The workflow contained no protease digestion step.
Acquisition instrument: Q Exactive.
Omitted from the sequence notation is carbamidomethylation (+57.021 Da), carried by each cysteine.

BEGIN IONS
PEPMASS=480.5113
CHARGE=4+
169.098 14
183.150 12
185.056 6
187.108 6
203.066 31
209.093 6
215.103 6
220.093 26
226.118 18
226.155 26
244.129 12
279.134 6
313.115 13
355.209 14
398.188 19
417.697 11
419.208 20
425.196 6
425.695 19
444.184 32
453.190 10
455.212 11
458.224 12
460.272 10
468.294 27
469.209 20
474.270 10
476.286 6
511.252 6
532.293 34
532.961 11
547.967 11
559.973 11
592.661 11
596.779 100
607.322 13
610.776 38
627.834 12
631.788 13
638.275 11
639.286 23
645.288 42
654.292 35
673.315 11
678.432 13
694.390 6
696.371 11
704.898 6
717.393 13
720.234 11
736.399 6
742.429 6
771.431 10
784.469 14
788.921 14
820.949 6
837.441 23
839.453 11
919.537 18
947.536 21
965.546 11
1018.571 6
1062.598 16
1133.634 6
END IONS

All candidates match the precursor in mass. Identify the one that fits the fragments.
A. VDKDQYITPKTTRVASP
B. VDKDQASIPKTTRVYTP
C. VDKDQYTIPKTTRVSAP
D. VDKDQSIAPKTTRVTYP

D. Matched b and y ions by option: 4 for A, 8 for B, 6 for C and 12 for D.

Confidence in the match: high
Ion assignments:
187.108 → a2
215.103 → b2
279.134 → y2
458.224 → b4
474.270 → y8-H2O^2
607.322 → y16^3
673.315 → b6
736.399 → y6
788.921 → y14^2
820.949 → b15^2
837.441 → y7
947.536 → y8-H2O
965.546 → y8
1062.598 → y9
1133.634 → y10